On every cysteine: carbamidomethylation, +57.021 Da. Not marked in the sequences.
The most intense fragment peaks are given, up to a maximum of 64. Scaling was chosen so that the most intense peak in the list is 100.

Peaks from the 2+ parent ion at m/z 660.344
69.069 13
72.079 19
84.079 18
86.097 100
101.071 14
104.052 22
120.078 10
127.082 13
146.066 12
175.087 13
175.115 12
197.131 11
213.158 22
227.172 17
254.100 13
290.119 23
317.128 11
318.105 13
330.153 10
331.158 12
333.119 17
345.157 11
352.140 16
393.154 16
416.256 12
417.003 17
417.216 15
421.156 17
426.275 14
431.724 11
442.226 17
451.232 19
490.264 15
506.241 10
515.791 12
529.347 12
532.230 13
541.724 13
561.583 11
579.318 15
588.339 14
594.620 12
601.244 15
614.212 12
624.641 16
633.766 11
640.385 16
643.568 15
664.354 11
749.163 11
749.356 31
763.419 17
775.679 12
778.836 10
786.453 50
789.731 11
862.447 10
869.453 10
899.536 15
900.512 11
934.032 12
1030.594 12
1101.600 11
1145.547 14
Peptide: MSAMIEQLQIR
Reliability: 99%
Formula: C55H98N16O17S2
Theoretical neutral mass: 1318.6737 Da
Cleavages seen: 7 of 10
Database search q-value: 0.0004
Neutral mass: 1318.673 Da
Peak annotations:
mz,ion
86.097,imm(L/I)
101.071,imm(Q)
104.052,imm(M)
290.119,b3
416.256,y3
421.156,b4
515.791,y8^2+
529.347,y4
640.385,y5-17
786.453,y6
899.536,y7
1101.600,y9
1145.547,b10

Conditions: Sample origin: Morus alba. The sample: material: suspension culture cells; extract: total protein, phenol extraction, tryptic digest. Protein digestion was performed with trypsin. Precursors were fragmented using CID; instrument: 6550 iFunnel Q-TOF LC/MS.